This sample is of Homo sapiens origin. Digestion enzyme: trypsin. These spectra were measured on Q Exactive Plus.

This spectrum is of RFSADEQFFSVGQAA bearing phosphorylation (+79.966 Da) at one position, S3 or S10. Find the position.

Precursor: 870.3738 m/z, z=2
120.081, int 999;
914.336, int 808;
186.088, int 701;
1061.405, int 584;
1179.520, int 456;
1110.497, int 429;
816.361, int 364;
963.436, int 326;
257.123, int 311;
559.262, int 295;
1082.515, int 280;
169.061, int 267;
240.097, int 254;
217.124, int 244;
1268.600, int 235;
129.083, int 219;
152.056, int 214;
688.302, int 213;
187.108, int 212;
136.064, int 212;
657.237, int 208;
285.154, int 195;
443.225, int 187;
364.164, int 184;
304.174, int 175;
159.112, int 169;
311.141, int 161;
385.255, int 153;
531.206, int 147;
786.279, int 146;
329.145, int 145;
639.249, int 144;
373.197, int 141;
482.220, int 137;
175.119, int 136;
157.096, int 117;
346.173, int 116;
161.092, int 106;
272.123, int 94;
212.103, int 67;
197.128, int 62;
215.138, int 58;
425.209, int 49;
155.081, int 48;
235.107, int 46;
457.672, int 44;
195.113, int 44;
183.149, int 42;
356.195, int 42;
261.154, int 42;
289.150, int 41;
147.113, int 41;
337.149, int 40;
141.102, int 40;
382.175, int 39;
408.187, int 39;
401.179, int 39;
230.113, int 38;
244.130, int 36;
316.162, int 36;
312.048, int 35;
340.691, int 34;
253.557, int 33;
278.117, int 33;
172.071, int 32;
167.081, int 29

Modified at S3: RFS[+79.9663]ADEQFFSVGQAA. Checked against b5 at 657.237, b7 at 914.336 and b8 at 1061.405: S3 fits, no fit for S10.

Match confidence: confident, 99%
Peak labels:
F immonium: 120.081
b7: 914.336
internal GQ: 186.088
b8: 1061.405
b9-H3PO4: 1110.497
b7-H3PO4: 816.361
b8-H3PO4: 963.436
internal GQA: 257.123
b5-H3PO4: 559.262
b6-H3PO4: 688.302
internal SV: 187.108
b5: 657.237
internal VGQ: 285.154
internal FFS-H2O: 364.164
b2: 304.174
internal SV-CO: 159.112
b8++: 531.206
b6: 786.279
y4-NH3: 329.145
b10-H2O++: 639.249
b3-H3PO4: 373.197
b8-H3PO4++: 482.220
internal VG: 157.096
y4: 346.173
y2: 161.092
y3-NH3: 272.123
internal FS: 235.107
b7++: 457.672
internal VGQA: 356.195
y3: 289.150
internal FFS: 382.175
internal SVG: 244.130